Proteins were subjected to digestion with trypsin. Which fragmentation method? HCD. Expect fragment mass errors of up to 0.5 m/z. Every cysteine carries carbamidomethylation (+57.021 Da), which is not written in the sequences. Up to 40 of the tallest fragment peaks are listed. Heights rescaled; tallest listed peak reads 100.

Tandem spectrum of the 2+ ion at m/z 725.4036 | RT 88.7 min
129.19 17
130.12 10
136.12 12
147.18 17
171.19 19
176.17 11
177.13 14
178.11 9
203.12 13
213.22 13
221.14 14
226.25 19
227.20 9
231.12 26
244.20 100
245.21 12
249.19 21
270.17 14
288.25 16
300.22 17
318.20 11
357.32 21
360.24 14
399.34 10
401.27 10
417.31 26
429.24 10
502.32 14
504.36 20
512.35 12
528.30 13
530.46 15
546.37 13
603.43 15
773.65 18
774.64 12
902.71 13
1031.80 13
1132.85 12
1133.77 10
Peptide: LGFTEEGIVFLPK
Match probability: 99%
Precursor mass error: +0.8 ppm
Share of listed intensity explained: 46%
Backbone bonds with an ion: 9 of 12
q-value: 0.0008
Neutral mass: 1448.793 Da
Fragment assignments:
129.19 17 y1-H2O+
130.12 10 none
136.12 12 none
147.18 17 y1+
171.19 19 b2+
176.17 11 none
177.13 14 none
178.11 9 none
203.12 13 none
213.22 13 none
221.14 14 none
226.25 19 y2-H2O+
227.20 9 none
231.12 26 none
244.20 100 y2+
245.21 12 none
249.19 21 none
270.17 14 none
288.25 16 none
300.22 17 b3-H2O+
318.20 11 b3+
357.32 21 y3+
360.24 14 none
399.34 10 none
401.27 10 b4-H2O+
417.31 26 none
429.24 10 none
502.32 14 none
504.36 20 y4+
512.35 12 none
528.30 13 none
530.46 15 none
546.37 13 none
603.43 15 y5+
773.65 18 y7+
774.64 12 y7+ M+1
902.71 13 y8+
1031.80 13 none
1132.85 12 none
1133.77 10 none